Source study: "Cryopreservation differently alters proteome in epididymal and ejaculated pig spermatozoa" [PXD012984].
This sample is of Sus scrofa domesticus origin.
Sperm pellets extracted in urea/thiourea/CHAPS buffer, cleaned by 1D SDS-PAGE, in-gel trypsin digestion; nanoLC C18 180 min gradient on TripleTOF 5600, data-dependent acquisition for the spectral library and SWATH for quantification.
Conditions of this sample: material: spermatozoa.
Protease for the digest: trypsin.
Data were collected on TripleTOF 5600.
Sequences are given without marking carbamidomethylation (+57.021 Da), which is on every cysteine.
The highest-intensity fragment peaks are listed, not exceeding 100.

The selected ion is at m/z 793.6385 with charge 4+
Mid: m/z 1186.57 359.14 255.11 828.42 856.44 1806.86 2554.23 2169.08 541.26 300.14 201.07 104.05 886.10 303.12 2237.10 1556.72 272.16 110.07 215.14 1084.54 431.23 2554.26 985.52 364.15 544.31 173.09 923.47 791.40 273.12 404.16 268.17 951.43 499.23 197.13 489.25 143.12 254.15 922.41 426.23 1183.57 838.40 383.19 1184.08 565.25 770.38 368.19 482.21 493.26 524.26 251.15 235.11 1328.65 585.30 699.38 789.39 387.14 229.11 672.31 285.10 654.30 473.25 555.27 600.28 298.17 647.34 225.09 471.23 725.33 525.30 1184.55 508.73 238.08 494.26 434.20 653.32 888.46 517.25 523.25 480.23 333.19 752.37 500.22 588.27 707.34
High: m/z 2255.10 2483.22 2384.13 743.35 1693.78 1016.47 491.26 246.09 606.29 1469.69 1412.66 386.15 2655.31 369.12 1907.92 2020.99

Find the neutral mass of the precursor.
(m/z − 1.00728) × 4 = 3170.525 Da.

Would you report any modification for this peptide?
No, there is none to report.

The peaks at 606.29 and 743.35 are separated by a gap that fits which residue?
The gap comes to 137.06. The residue that fits is histidine (H), residue mass 137.06.

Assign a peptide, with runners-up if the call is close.
MNGTLTAVESFLTLHSGPEGLCIHDGTWK
Assignment confidence: secure, 99%
Also possible: none close

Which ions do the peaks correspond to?
m/z 333.19: y2
m/z 491.26: y4
m/z 606.29: y5
m/z 743.35: y6
m/z 856.44: y7
m/z 1016.47: y8
m/z 508.73: y8++
m/z 1186.57: y10
m/z 1412.66: y12
m/z 1469.69: y13
m/z 1556.72: y14
m/z 1693.78: y15
m/z 1806.86: y16
m/z 1907.92: y17
m/z 2020.99: y18
m/z 1084.54: y19++
m/z 2255.10: y20
m/z 752.37: y20+++
m/z 2384.13: y21
m/z 2483.22: y22
m/z 828.42: y22+++
m/z 2554.23: y23
m/z 2655.31: y24
m/z 923.47: y25+++
m/z 246.09: b2
m/z 303.12: b3
m/z 404.16: b4
m/z 517.25: b5
m/z 473.25: y4-H2O
m/z 588.27: y5-H2O
m/z 725.33: y6-H2O
m/z 838.40: y15-H2O++
m/z 2237.10: y20-H2O
m/z 1183.57: y21-H2O++
m/z 285.10: b3-H2O
m/z 386.15: b4-H2O
m/z 387.14: b4-NH3
m/z 499.23: b5-H2O
m/z 500.22: b5-NH3
m/z 600.28: b6-H2O
m/z 672.31: b7-NH3
m/z 489.25: a5
m/z 789.39: prec-NH3++++
m/z 197.13: int TL-H2O
m/z 215.14: int TL
m/z 235.11: int SF
m/z 251.15: int LH
m/z 254.15: int GTL-H2O
m/z 255.11: int NGT-H2O
m/z 272.16: int GTL
m/z 273.12: int NGT
m/z 364.15: int ESF
m/z 104.05: immonium M
m/z 110.07: immonium H

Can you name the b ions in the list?
b2, b3, b4 and b5.

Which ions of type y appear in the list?
y2, y4, y5, y6, y7, y8, y10, y12, y13, y14, y15, y16, y17, y18, y19, y20, y21, y22, y23, y24 and y25.

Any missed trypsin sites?
It has none.

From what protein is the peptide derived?
Saccharopine dehydrogenase-like oxidoreductase (SCCPDH, A0A4X1T7E3), residues 170 to 198 (shared; other genes: 7).